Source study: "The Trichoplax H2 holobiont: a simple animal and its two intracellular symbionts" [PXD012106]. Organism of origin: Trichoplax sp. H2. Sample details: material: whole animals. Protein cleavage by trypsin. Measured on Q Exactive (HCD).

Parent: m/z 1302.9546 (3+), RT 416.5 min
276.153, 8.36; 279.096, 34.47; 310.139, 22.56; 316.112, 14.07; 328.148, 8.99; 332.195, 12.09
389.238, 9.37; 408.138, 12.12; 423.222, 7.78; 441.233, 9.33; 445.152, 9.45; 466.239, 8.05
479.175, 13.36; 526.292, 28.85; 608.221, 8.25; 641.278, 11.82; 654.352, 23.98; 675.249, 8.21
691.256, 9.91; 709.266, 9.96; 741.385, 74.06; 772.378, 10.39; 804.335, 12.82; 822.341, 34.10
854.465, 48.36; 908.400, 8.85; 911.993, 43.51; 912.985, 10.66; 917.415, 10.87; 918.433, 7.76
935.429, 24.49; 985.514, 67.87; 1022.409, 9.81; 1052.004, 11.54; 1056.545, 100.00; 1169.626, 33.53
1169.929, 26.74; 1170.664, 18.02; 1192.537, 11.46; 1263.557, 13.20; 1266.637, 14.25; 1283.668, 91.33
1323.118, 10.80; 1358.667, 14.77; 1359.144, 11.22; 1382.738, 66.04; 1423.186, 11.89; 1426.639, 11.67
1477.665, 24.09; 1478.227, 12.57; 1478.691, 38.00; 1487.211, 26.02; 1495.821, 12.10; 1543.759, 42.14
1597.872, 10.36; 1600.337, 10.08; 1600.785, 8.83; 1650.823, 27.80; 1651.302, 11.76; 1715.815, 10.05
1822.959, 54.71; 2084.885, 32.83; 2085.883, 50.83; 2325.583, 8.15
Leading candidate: YDEAETLLQEAFDKDSNDPETLVNLAMISQHLEK - 99%
Mods: none | Share of listed intensity explained: 70% | Backbone bonds with an ion: 22 of 33 | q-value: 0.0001 | Measured neutral mass: 3905.842 Da | Order taken from the database: Y1-D2, Q9-E10, F12-D18, P19-T21, E33-K34
Peak annotations: y2 (276.153) | b2 (279.096) | int(PET-H2O) (310.139) | int(DEA) (316.112) | int(PET) (328.148) | y3 (389.238) | b3 (408.138) | int(PETL) (441.233) | int(DEAE) (445.152) | int(ISQH) (466.239) | b4 (479.175) | y4 (526.292) | b5 (608.221) | y5 (654.352) | b6-H2O (691.256) | b6 (709.266) | y6 (741.385) | b7-H2O (804.335) | b7 (822.341) | y7 (854.465) | y16++ (911.993) | b8-H2O (917.415) | b8 (935.429) | y8 (985.514) | y9 (1056.545) | y10 (1169.626) | b10 (1192.537) | b11 (1263.557) | y11-NH3 (1266.637) | y11 (1283.668) | y12 (1382.738) | y13 (1495.821) | y16 (1822.959) | b18 (2084.885) | b18 13C (2085.883)